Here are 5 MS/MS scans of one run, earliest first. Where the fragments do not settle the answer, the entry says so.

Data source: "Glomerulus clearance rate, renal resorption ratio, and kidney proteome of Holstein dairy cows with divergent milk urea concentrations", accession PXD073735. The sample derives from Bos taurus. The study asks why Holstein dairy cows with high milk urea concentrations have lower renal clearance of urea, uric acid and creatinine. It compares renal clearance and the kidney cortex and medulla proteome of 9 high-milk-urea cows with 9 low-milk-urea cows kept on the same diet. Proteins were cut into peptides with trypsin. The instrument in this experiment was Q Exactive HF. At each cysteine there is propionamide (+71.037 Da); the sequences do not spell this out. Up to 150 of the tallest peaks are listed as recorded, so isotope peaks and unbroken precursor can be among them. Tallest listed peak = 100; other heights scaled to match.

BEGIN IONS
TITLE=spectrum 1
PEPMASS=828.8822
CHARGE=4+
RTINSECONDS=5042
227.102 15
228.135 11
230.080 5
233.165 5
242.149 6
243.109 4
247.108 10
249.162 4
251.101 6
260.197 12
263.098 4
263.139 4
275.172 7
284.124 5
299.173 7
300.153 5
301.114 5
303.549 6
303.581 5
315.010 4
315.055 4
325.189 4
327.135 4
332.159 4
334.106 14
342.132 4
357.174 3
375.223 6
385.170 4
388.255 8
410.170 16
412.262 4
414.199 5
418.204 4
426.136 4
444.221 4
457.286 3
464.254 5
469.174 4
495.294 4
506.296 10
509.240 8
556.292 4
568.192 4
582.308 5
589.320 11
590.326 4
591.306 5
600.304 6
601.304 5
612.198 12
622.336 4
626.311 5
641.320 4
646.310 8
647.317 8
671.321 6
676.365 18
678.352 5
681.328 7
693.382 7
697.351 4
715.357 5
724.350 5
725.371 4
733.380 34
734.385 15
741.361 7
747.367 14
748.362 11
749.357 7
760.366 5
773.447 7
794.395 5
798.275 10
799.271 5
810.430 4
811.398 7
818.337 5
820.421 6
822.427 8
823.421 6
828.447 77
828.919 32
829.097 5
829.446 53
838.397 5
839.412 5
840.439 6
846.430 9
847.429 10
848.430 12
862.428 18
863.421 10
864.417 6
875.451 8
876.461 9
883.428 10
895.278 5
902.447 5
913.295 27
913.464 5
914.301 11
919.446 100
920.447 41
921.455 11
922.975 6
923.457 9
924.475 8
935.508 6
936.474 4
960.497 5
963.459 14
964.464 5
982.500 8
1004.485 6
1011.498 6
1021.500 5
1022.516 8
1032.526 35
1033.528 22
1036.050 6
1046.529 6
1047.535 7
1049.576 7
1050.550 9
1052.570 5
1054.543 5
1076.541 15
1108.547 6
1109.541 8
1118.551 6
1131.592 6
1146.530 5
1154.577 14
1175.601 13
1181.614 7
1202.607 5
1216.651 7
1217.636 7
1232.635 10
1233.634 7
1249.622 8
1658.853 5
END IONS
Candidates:
1) AM[Oxidation]DYDWDPEGTGLSVVYYTVLGEGSNSGAIK via the M+2 peak	0.90
Explained peaks:
242.149 int GAI
260.197 y2
284.124 int PEG
300.153 int LGE
334.106 b3
342.132 int DPE
357.174 int LGEG
385.170 int PEGT
388.255 y4
589.320 y6
590.326 y6 M+1
612.198 b5
676.365 y7
733.380 y8
734.385 y8 M+1
798.275 b6
820.421 y16-H2O++
862.428 y9
895.278 b7-H2O
913.295 b7
913.464 y18-H2O++
914.301 b7 M+1
919.446 y10
920.447 y10 M+1
921.455 y10 M+2
1032.526 y11
1033.528 y11 M+1
1131.592 y12
1232.635 y13
1233.634 y13 M+1

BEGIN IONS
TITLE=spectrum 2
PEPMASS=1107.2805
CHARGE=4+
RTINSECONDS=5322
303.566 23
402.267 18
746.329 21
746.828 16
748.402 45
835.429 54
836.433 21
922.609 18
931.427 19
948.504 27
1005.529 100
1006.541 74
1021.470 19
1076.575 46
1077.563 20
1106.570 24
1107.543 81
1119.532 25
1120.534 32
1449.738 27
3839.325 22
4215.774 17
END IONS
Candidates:
1) YLSQEEAQAVDQELFNEYQFSVDQLMELAGLSCATAIAK via the M+2 peak	0.55
Explained peaks:
402.267 y4
748.402 y7
835.429 y8
836.433 y8 M+1
931.427 b8-H2O
948.504 y9
1005.529 y10
1006.541 y10 M+1
1076.575 y11
1119.532 b10
1120.534 b10 M+1
1449.738 y14

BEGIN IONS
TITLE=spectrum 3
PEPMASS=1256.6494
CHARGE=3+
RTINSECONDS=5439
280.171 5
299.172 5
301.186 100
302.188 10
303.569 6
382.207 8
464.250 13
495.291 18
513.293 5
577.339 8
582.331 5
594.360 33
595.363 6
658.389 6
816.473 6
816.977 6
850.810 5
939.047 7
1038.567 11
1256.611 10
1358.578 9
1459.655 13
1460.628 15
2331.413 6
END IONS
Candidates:
1) NPLGLVPVLETSLGQLIYESAITCEYLDEAYPGK via the M+1 peak	0.60
Explained peaks:
299.172 int LGQ
301.186 y3
302.188 y3 M+1
382.207 b4
464.250 y4
495.291 b5
577.339 b6-NH3
594.360 b6
595.363 b6 M+1

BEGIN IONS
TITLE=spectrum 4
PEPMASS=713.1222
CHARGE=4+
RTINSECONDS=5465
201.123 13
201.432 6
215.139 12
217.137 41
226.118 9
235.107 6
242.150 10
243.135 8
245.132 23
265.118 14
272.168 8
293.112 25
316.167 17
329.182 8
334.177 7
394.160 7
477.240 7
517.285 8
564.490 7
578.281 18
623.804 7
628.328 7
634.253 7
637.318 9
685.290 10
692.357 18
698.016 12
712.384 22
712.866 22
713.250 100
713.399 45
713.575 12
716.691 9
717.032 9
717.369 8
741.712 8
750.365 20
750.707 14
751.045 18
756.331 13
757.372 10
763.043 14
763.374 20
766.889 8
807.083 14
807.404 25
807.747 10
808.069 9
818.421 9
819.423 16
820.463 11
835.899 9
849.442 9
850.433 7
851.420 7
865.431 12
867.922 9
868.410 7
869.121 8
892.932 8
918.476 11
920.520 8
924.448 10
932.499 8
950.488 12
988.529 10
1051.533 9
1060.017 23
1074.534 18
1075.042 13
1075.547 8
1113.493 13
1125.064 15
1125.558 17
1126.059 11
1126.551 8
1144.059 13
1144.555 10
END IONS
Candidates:
1) KFSLDDLLTGIMLYWTTGTITSSQR via the M+2 peak	0.90
Explained peaks:
477.240 y4
517.285 b9++
578.281 y5
819.423 b7
849.442 y8
932.499 b8
950.488 y9
1051.533 y10

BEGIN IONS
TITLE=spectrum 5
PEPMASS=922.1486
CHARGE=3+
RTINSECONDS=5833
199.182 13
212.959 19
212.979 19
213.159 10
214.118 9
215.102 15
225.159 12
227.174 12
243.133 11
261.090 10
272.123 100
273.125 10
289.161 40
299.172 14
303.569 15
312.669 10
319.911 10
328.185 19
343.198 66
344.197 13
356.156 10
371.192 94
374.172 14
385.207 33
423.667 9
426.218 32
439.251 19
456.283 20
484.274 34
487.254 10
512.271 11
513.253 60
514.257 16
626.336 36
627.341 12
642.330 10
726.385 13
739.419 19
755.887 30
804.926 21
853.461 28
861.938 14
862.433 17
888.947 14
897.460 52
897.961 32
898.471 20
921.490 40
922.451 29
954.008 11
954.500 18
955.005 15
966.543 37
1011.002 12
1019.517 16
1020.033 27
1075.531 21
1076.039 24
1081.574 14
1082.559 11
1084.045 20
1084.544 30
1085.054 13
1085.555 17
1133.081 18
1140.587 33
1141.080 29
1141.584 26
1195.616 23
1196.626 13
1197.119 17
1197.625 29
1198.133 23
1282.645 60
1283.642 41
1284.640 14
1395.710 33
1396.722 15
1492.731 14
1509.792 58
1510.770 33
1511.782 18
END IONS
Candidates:
1) GVDVIIEMLANVNLSNDLNLLSHGGR via the M+1 peak	0.55
2) GVDVIIEMLAN[Deamidated]VNLSNDLNLLSHGGR	0.10
3) GVDVIIEMLANVN[Deamidated]LSNDLNLLSHGGR	0.05
Explained peaks for the first candidate:
199.182 int II-CO
213.159 int VI
214.118 int NV
215.102 int VD
227.174 int II
243.133 int IE
261.090 int EM
272.123 b3
273.125 b3 M+1
289.161 y3
299.172 int LAN
328.185 int DVI
343.198 a4
344.197 a4 M+1
371.192 b4
374.172 int IEM
426.218 y4
456.283 a5
484.274 b5
487.254 int IIEM
513.253 y5
514.257 y5 M+1
626.336 y6
627.341 y6 M+1
739.419 y7
804.926 y15++
853.461 y8
861.938 y16++
862.433 y16++ M+1
888.947 y17-NH3++
897.460 y17++
897.961 y17++ M+1
898.471 y17++ M+2
954.008 y18++
966.543 y9
1011.002 y19-NH3++
1019.517 y19++
1075.531 y20-NH3++
1076.039 y20-NH3++ M+1
1081.574 y10
1084.045 y20++
1084.544 y20++ M+1
1085.054 y20++ M+2
1085.555 y20++ M+3
1140.587 y21++
1141.080 y21++ M+1
1141.584 y21++ M+2
1195.616 y11
1196.626 y11 M+1
1282.645 y12
1283.642 y12 M+1
1284.640 y12 M+2
1492.731 y14-NH3
1509.792 y14